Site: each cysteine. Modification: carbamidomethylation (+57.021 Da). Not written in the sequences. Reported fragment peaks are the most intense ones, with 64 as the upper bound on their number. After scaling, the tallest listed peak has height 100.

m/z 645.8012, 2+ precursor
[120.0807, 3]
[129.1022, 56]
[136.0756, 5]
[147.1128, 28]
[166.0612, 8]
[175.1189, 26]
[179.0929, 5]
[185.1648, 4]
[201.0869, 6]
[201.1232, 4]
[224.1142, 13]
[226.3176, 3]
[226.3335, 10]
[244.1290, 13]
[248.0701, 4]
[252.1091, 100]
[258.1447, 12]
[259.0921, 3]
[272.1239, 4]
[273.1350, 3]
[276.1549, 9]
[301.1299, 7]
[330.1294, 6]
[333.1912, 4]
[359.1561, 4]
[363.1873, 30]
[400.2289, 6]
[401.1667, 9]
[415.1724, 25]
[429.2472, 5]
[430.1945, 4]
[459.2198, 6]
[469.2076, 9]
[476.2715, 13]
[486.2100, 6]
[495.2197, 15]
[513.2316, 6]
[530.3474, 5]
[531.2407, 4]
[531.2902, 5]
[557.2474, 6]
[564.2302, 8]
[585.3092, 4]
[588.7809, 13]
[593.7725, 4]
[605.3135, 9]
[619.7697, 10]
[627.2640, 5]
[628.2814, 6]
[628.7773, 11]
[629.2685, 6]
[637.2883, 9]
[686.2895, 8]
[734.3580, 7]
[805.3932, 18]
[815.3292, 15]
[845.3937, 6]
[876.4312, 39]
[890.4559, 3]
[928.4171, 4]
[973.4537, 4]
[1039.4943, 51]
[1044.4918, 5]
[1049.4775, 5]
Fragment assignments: y_1-H2O = 129.1022, imm(Y) = 136.0756, y_1 = 147.1128, int AE = 201.0869, int IS = 201.1232, a_2 = 224.1142, b_2 = 252.1091, y_2-H2O = 258.1447, int EE = 259.0921, int AAE = 272.1239, int HY-CO = 273.1350, y_2 = 276.1549, int HY = 301.1299, int AEE = 330.1294, y_3 = 363.1873, int AAEE = 401.1667, b_3 = 415.1724, y_4 = 476.2715, b_4 = 486.2100, b_5 = 557.2474, b_10-NH3^2 = 564.2302, y_10^2 = 588.7809, y_5 = 605.3135, parent-NH3^2 = 637.2883, b_6 = 686.2895, y_6 = 734.3580, y_7 = 805.3932, b_7 = 815.3292, y_8 = 876.4312, b_8 = 928.4171, y_9 = 1039.4943
Candidate sequences:
#1 NHYAAEEISEK: firm, 99%
PTMs: none
Calculated mass: 1289.5888 Da
Explained intensity: 71%
Bond coverage: 10 of 10
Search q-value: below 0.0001
From protein: Spectrin beta chain, non-erythrocytic 2 (Sptbn2, Q9QWN8)
Residues: 1977-1987
Order taken from the database: none

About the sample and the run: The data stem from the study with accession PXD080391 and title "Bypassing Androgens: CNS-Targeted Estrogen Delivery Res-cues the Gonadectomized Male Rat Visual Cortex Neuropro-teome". Sample organism: Rattus norvegicus. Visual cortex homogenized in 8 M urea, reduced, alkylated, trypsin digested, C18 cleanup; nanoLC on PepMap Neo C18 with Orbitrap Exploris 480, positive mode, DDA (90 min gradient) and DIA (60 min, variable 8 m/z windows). The sample: strain: Brown Norway; material: visual cortex. The proteins had been digested by trypsin. Note that the instrument was Orbitrap Exploris 480.